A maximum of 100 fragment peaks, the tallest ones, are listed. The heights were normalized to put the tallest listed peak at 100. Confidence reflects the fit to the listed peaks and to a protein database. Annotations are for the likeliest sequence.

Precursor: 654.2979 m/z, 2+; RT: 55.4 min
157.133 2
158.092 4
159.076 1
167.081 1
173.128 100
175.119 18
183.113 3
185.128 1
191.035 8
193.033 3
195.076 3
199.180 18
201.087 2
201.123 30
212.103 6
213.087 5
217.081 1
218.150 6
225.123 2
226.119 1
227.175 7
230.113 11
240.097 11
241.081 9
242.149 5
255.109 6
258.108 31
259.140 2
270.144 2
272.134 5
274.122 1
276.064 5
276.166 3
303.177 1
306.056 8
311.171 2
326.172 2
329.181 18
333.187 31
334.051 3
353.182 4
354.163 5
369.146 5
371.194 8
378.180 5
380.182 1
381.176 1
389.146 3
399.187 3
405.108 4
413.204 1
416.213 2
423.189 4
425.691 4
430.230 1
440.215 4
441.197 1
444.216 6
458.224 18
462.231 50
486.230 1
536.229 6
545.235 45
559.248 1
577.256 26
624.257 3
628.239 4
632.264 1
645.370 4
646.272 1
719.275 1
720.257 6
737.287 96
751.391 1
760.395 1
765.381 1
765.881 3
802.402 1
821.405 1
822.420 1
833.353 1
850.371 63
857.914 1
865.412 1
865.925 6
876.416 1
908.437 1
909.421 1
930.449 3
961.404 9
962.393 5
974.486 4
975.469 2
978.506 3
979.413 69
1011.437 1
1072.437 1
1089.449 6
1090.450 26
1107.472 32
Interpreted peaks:
y1 175.119
y2 276.166
y3 333.187
y4 462.231
y5 577.256
y6 737.287
y6++ 369.146
y7 850.371
y7++ 425.691
y8 979.413
y9 1107.472
b2 201.123
b3 329.181
b4 458.224
y1-NH3 158.092
y2-NH3 259.140
y4-H2O 444.216
y5-H2O 559.248
y6-H2O 719.275
y6-NH3 720.257
y7-NH3 833.353
y8-H2O 961.404
y8-NH3 962.393
y9-NH3 1090.450
y9-H2O++ 545.235
b2-H2O 183.113
b3-H2O 311.171
b4-H2O 440.215
b4-NH3 441.197
a2 173.128
a4 430.230
int GT 159.076
int QE-CO 230.113
int QE-H2O 240.097
int LQ 242.149
int QE 258.108
int IC(cam) 274.122
int C(cam)D 276.064
int LQE-H2O 353.182
int LQE 371.194
int IC(cam)D 389.146
int C(cam)DE 405.108
Possible identities:
  SLQEIC(cam)DEGTR - 0.99
Modified residues: carbamidomethylation on C6 | Formula: C51H86N16O22S | Matched intensity: 80% | Bonds covered: 9 of 10 | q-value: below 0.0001 | Protein: Fumarate hydratase class I (SPO1498, Q5LTB6) | Position in protein: 89-99 | Organism: Ruegeria pomeroyi | Residues the ladder does not order: S1-L2

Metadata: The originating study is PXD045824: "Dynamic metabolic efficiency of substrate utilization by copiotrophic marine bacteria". Organisms in this study: Alteromonas macleodii and Ruegeria pomeroyi DSS-3. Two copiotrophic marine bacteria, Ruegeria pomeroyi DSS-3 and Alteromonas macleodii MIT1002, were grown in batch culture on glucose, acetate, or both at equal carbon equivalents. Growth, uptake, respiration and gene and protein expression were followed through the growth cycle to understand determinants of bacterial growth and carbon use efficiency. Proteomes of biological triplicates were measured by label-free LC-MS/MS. The sample: strain: DSS-3; material: cells; medium: acetate. Proteins were proteolysed with trypsin. Tandem mass spectra were obtained on Orbitrap Fusion.